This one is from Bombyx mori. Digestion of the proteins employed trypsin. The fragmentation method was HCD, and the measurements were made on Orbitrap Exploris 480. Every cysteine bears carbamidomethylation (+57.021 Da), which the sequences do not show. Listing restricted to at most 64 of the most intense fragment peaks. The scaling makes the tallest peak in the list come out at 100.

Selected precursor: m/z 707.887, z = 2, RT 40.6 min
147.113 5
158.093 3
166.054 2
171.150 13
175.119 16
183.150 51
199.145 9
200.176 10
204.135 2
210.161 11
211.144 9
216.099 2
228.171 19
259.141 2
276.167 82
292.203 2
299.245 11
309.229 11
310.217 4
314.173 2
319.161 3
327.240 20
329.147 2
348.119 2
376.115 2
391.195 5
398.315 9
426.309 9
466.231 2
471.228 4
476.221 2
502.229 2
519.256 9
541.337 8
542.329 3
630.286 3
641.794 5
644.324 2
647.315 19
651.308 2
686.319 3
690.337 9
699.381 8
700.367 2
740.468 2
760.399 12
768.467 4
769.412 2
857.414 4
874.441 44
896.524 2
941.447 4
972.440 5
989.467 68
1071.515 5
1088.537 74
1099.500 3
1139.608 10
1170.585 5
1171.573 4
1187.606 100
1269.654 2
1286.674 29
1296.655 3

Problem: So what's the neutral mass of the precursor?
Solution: Multiplying (m/z − 1.00728) by 2 gives a neutral mass of 1413.759 Da.

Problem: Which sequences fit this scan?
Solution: KVVVDNLQQDTR
Chance of being right: 0.99

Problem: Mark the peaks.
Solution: 175.119 = y1, 276.167 = y2, 391.195 = y3, 519.256 = y4, 647.315 = y5, 760.399 = y6, 874.441 = y7, 989.467 = y8, 1088.537 = y9, 1187.606 = y10, 1286.674 = y11, 228.171 = b2, 327.240 = b3, 426.309 = b4, 541.337 = b5, 768.467 = b7, 896.524 = b8, 1139.608 = b10, 158.093 = y1-NH3, 259.141 = y2-NH3, 502.229 = y4-NH3, 630.286 = y5-NH3, 857.414 = y7-NH3, 972.440 = y8-NH3, 1071.515 = y9-NH3, 1170.585 = y10-NH3, 1269.654 = y11-NH3, 210.161 = b2-H2O, 211.144 = b2-NH3, 309.229 = b3-H2O, 310.217 = b3-NH3, 200.176 = a2, 299.245 = a3, 398.315 = a4, 740.468 = a7, 699.381 = precursor-NH3²⁺, 171.150 = int. VV-CO, 199.145 = int. VV, 314.173 = int. VVD, 329.147 = int. VDN

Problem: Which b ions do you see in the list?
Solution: b2, b3, b4, b5, b7, b8 and b10.

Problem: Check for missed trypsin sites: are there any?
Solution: After K1; 1 in total.